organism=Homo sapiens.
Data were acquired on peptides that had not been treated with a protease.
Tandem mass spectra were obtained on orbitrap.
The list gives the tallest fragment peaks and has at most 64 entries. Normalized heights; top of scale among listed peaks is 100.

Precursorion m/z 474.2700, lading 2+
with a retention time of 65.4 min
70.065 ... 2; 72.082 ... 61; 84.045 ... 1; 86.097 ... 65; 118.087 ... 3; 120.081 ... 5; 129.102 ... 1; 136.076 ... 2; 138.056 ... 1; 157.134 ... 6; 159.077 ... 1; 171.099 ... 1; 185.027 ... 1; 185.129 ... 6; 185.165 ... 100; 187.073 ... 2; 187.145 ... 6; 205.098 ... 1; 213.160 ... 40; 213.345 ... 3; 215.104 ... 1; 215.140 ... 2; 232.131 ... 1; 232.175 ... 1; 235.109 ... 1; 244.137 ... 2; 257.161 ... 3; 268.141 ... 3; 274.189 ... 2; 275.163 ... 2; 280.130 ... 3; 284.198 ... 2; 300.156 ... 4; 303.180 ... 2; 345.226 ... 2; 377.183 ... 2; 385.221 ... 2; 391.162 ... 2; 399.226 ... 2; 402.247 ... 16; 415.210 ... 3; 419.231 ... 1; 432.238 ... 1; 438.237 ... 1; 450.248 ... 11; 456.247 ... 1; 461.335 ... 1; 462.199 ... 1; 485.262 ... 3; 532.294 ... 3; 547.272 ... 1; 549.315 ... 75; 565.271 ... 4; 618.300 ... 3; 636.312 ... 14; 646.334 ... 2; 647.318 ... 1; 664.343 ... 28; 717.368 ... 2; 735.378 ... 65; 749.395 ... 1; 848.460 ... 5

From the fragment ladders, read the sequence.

The precursor at m/z 474.2700, charge 2+, has a neutral mass of 946.525 Da.

Here is the y series, read from the C-terminus and starting from water plus a proton (19.018):
y1 118.087: +99.069 = V
y2 274.189: +156.102 = R
y3 345.226: +71.037 = A
y4 402.247: +57.021 = G
y5 549.315: +147.068 = F
y6 664.343: +115.028 = D
y7 735.378: +71.035 = A
y8 848.460: +113.082 = L/I
Taking the last y ion from MH+ leaves 99.07 = V

b series | from N-terminus | start H+ (1.007):
b2 213.160: +212.153 = a gap, perhaps L/I + V
b3 284.198: +71.038 = A
b4 399.226: +115.028 = D

The matched sequence, VLADFGARV, has a theoretical mass of 946.524 Da. These steps cannot tell L from I.

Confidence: 0.99
Ion assignments: {"72.082": "imm. V", "86.097": "imm. L/I", "118.087": "y1", "120.081": "imm. F", "157.134": "LA-CO internal", "159.077": "AD-CO internal", "185.129": "LA internal", "185.165": "a2", "187.073": "AD internal", "205.098": "FG internal", "213.160": "b2", "257.161": "y2-NH3", "274.189": "y2", "275.163": "y5²⁺", "284.198": "b3", "300.156": "LAD internal", "345.226": "y3", "385.221": "y4-NH3", "391.162": "ADFG internal", "399.226": "b4", "402.247": "y4", "432.238": "FGAR internal", "532.294": "y5-NH3", "549.315": "y5", "646.334": "y6-H2O", "647.318": "y6-NH3", "664.343": "y6", "717.368": "y7-H2O", "735.378": "y7", "848.460": "y8"}